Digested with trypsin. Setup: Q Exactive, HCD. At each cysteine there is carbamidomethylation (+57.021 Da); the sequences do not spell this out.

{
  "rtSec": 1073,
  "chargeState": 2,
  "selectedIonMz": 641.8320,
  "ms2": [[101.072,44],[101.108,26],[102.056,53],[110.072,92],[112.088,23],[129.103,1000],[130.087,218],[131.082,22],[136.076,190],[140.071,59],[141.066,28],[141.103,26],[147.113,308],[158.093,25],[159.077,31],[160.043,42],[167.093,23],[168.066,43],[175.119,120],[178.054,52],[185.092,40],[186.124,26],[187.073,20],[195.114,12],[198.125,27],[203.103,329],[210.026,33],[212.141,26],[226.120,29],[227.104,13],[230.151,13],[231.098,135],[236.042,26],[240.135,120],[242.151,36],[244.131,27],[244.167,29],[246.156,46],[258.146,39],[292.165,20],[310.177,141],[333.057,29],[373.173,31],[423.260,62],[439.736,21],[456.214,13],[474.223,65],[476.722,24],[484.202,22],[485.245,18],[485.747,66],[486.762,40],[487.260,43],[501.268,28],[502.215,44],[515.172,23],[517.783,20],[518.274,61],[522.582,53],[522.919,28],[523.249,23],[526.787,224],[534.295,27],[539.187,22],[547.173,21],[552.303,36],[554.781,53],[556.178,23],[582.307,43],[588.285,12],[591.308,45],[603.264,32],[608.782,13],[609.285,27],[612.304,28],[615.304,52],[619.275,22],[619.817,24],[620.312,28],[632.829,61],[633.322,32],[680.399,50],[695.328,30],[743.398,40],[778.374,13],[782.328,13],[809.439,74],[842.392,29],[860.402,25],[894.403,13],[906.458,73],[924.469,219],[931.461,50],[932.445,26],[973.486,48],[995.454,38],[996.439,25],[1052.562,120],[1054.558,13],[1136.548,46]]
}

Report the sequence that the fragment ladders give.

Precursor m/z 641.8320 at 2+ works out to 1281.649 Da neutral mass.

Take water plus a proton (19.018) as the start and read the y series from the C-terminus:
y1 147.113: +128.095 = K
y2 310.177: +163.064 = Y
y3 423.260: +113.083 = L/I
y4 552.303: +129.043 = E
y5 680.399: +128.096 = K
y6 809.439: +129.040 = E
y7 924.469: +115.030 = D
y8 1052.562: +128.093 = K
Remainder from the last y ion to MH+: 230.09 = a gap, perhaps E + T, or M + V

b series, N-terminal end first, starting from the mass of a proton (1.007):
b2 231.098: +230.091 = a gap, perhaps E + T, or M + V
b4 474.223: +243.125 = a gap, perhaps D + K, or R + S
b5 603.264: +129.041 = E
b7 860.402: +257.138 = a gap, perhaps E + K, or R + T
b8 973.486: +113.084 = L/I
b9 1136.548: +163.062 = Y
From: last b ion; to: whole peptide (MH+ - H2O); difference: 128.10 = K

Sequence with mass gaps: [230.091 Da]KDEKELYK. Leu and Ile weigh the same, so both are written L.

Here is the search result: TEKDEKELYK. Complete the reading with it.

TE accounts for the 230.091 gap (calc. 230.090).
The peptide's calculated mass is 1281.645 Da.

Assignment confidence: 99%
Labelled peaks: y1 = 147.113; y2 = 310.177; y3 = 423.260; y4 = 552.303; y5 = 680.399; y6 = 809.439; y7 = 924.469; y8 = 1052.562; y8++ = 526.787; y9++ = 591.308; b2 = 231.098; b4 = 474.223; b5 = 603.264; b7 = 860.402; b8 = 973.486; b9 = 1136.548; y1-H2O = 129.103; y1-NH3 = 130.087; y2-H2O = 292.165; y4-H2O = 534.295; y7-H2O = 906.458; y8-H2O++ = 517.783; y8-NH3++ = 518.274; y9-H2O++ = 582.307; b4-H2O = 456.214; b7-H2O = 842.392; a2 = 203.103; p-H2O++ = 632.829; p-NH3++ = 633.322; internal EK-CO = 230.151; internal EK-H2O = 240.135; internal KD = 244.131; internal EK = 258.146; internal EKD = 373.173; internal KDEK = 501.268; internal EKDE = 502.215; immonium K = 101.108; immonium E = 102.056; immonium Y = 136.076